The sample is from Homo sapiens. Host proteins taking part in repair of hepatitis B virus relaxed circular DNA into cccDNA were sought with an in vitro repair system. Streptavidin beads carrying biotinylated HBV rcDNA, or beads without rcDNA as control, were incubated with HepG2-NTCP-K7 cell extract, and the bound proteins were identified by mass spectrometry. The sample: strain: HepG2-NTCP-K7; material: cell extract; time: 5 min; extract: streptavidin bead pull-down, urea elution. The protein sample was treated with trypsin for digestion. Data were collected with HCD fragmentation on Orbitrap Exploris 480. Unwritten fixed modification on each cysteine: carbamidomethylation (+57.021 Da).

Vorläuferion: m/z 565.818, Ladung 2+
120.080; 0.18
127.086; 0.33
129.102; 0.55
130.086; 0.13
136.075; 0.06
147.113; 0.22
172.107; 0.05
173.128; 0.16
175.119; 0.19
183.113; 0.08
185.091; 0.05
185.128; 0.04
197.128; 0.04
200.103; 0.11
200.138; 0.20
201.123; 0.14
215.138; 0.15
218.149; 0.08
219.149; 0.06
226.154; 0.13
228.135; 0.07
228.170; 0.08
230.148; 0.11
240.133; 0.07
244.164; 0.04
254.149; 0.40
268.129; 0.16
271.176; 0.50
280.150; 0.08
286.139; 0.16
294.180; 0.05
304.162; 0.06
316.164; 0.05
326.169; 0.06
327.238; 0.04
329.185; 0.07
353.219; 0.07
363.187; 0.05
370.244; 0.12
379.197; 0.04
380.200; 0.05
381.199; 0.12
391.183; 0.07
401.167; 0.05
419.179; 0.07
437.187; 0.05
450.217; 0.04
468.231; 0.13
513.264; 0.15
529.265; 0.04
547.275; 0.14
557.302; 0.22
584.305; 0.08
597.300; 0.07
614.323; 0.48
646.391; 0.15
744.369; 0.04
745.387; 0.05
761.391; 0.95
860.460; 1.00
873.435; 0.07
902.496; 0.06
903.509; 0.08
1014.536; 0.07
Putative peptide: VK(+43.01)VFGPGVER - 0.50; alternatively (+43.01)-VKVFGPGVER - 0.35
Protein: Filamin-B (FLNB, O75369)
Position in protein: 745-754
Taxon: Homo sapiens
Fragment assignments (best match):
120.080  Imm-F
175.119  y1
254.149  b2-NH3
268.129  GVE-H2O internal
271.176  b2
286.139  GVE internal
304.162  y2
353.219  b3-NH3
370.244  b3
381.199  y7++
557.302  y5
597.300  y6-NH3
614.323  y6
744.369  y7-NH3
761.391  y7
860.460  y8
1014.536  y9-NH3